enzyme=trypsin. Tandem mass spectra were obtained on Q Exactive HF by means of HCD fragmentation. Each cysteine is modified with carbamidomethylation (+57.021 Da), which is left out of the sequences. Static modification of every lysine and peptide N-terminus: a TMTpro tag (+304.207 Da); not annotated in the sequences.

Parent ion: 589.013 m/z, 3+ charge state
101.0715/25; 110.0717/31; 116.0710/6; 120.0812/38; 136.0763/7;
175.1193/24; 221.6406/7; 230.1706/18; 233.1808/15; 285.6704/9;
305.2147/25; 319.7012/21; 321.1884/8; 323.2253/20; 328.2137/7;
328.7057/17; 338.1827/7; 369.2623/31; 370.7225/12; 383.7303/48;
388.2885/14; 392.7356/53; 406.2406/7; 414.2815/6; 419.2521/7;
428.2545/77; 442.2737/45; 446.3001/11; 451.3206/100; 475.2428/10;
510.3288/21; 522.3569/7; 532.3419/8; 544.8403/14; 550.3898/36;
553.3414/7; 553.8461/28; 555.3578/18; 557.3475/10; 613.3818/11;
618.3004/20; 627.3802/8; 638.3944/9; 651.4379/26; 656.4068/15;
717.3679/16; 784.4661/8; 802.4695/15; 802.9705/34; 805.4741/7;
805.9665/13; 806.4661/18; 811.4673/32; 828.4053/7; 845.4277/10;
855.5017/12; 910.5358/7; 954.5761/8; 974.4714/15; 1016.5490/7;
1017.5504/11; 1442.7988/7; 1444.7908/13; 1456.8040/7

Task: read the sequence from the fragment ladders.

Neutral mass 1764.017 Da (precursor m/z 589.013, 3+).

y ladder, read from the C-terminal end, beginning with water plus a proton (19.018):
y1 451.3206: +432.3028 = K(+304.21)
y2 550.3898: +99.0692 = V
y3 651.4379: +101.0481 = T
y4 811.4673: +160.0294 = C(+57.02)
y5 910.5358: +99.0685 = V
How far from the last y ion to MH+? 854.49 = an open gap

b series from the N-terminal end, starting value H+ (1.007):
b1 442.2737: +441.2664 = H with the terminal +304.21
b2 555.3578: +113.0841 = L/I
b3 656.4068: +101.0490 = T
b4 784.4661: +128.0593 = Q
b5 855.5017: +71.0356 = A
b6 954.5761: +99.0744 = V

The sequence assigned to this spectrum is HLTQAVCTVK, and its computed mass is 1764.021 Da. Caveat: nothing in these steps tells L from I.

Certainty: secure, 99%
Annotated peaks: [(101.0715, "imm. Q"), (110.0717, "imm. H"), (221.6406, "b1^2"), (305.2147, "intact tag"), (319.7012, "b3-18^2"), (328.7057, "b3^2"), (383.7303, "b4-18^2"), (392.7356, "b4^2"), (406.2406, "y4^2"), (414.2815, "a1"), (419.2521, "b5-18^2"), (428.2545, "b5^2"), (442.2737, "b1"), (451.3206, "y1"), (550.3898, "y2"), (555.3578, "b2"), (638.3944, "b3-18"), (651.4379, "y3"), (656.4068, "b3"), (784.4661, "b4"), (811.4673, "y4"), (855.5017, "b5"), (910.5358, "y5"), (954.5761, "b6")]